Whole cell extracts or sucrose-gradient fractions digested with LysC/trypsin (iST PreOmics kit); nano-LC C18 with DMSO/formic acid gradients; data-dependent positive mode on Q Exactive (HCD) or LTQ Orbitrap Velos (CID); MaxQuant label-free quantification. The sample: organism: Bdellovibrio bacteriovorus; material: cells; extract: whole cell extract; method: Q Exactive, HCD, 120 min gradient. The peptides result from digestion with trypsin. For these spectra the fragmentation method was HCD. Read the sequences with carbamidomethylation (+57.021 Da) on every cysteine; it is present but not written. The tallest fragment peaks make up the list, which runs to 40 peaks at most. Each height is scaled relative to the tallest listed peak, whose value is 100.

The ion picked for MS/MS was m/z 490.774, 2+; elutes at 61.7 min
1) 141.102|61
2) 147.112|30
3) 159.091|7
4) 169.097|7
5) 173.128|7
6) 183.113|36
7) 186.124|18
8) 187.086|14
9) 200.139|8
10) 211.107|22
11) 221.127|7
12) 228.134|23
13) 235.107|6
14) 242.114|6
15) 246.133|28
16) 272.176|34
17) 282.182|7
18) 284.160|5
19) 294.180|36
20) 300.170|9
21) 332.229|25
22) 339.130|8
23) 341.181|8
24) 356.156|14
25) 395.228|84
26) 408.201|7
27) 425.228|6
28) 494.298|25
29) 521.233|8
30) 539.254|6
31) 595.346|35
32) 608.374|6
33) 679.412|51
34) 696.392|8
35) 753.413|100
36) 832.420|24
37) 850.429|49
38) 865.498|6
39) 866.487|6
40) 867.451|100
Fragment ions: 147.112 is y(1), 294.180 is y(2), 395.228 is y(3), 494.298 is y(4), 595.346 is y(5), 696.392 is y(6), 753.413 is y(7), 867.451 is y(8), 228.134 is b(2), 850.429 is y(8)-NH3, 425.228 is y(8)-H2O²⁺, 211.107 is b(2)-NH3, 200.139 is a(2)
Matches:
- INGTTVTFK [near certain, 99%]
Chemical formula: C44H73N11O14
Theoretical neutral mass: 979.5338 Da
Explained intensity: 56%
Cleavages seen: 8 of 8
Protein's organism: Bdellovibrio bacteriovorus
Order taken from the database: none